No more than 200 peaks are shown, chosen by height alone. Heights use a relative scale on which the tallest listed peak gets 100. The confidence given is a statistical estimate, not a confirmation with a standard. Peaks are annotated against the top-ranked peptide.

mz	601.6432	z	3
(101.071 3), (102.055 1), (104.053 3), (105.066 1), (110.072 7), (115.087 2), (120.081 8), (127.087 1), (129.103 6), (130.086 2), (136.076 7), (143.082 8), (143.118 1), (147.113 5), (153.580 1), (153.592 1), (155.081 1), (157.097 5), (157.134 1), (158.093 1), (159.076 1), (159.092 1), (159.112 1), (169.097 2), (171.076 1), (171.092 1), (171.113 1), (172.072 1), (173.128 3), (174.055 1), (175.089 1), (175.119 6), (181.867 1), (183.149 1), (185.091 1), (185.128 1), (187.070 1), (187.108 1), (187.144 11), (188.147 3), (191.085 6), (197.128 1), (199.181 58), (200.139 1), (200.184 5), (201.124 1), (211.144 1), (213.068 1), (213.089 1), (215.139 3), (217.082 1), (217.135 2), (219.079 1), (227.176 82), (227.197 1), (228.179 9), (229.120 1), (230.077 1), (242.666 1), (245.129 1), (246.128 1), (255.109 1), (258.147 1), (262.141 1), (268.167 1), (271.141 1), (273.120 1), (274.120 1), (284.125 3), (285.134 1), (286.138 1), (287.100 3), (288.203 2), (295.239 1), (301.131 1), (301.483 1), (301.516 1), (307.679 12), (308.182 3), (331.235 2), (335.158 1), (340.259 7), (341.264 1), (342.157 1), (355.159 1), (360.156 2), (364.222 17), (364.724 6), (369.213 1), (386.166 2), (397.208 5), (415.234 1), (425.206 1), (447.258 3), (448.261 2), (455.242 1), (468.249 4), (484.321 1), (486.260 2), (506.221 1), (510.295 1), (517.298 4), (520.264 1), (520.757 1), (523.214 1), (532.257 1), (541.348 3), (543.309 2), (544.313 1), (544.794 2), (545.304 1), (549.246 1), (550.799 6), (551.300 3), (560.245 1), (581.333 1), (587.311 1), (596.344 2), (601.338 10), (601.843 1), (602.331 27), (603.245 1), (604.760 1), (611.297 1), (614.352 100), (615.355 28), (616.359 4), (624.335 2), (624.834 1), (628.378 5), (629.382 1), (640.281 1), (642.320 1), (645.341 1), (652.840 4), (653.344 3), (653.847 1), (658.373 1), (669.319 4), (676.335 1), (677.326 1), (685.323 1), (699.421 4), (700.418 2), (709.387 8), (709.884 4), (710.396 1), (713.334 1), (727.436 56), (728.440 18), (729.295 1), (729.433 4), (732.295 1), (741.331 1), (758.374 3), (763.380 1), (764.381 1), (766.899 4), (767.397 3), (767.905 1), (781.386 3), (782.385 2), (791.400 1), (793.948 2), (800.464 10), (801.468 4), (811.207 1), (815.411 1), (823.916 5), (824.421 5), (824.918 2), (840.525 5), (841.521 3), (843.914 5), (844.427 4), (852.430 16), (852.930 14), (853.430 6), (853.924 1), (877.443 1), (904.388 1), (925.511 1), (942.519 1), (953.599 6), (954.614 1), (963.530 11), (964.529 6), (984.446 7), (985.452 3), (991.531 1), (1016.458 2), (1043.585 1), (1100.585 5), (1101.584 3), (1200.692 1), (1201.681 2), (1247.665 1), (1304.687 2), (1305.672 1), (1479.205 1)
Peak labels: 175.119 [y1] | 484.321 [y4] | 242.666 [y4^2] | 541.348 [y5] | 628.378 [y6] | 699.421 [y7] | 800.464 [y8] | 963.530 [y9] | 1100.585 [y10] | 550.799 [y10^2] | 1247.665 [y11] | 624.335 [y11^2] | 1304.687 [y12] | 652.840 [y12^2] | 709.387 [y13^2] | 766.899 [y14^2] | 823.916 [y15^2] | 852.430 [y16^2] | 157.097 [b2] | 271.141 [b3] | 386.166 [b4] | 158.093 [y1-NH3] | 758.374 [y14-NH3^2] | 815.411 [y15-NH3^2] | 843.914 [y16-NH3^2] | 685.323 [b7-H2O] | 129.103 [a2] | 268.167 [int. GPL] | 286.138 [int. DLG] | 287.100 [int. GND] | 342.157 [int. GFH] | 455.242 [int. LGFH] | 549.246 [int. FHYT] | 110.072 [immonium H] | 120.081 [immonium F] | 136.076 [immonium Y] | 551.300 [y10^2+i] | 624.834 [y11^2+i] | 629.382 [y6+i] | 653.344 [y12^2+i] | 653.847 [y12^2+2i] | 709.884 [y13^2+i] | 767.397 [y14^2+i] | 767.905 [y14^2+2i] | 801.468 [y8+i] | 824.421 [y15^2+i] | 824.918 [y15^2+2i] | 852.930 [y16^2+i] | 853.430 [y16^2+2i] | 964.529 [y9+i] | 1101.584 [y10+i]
Proposed peptide: VGNDLGFHYTASGPLVR, 0.99
PTMs: none; Monoisotopic mass: 1801.9111 Da; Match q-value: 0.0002; Protein's organism: Gallus gallus; Residues whose order the peaks leave open: P14-V16

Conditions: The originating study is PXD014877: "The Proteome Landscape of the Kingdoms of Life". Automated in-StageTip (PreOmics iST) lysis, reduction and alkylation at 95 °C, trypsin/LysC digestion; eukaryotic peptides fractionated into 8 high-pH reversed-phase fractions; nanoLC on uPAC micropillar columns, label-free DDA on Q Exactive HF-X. Experimental condition: organism: Gallus gallus; fraction: high-pH fraction 7. Protein cleavage by trypsin. Fragmentation method: HCD.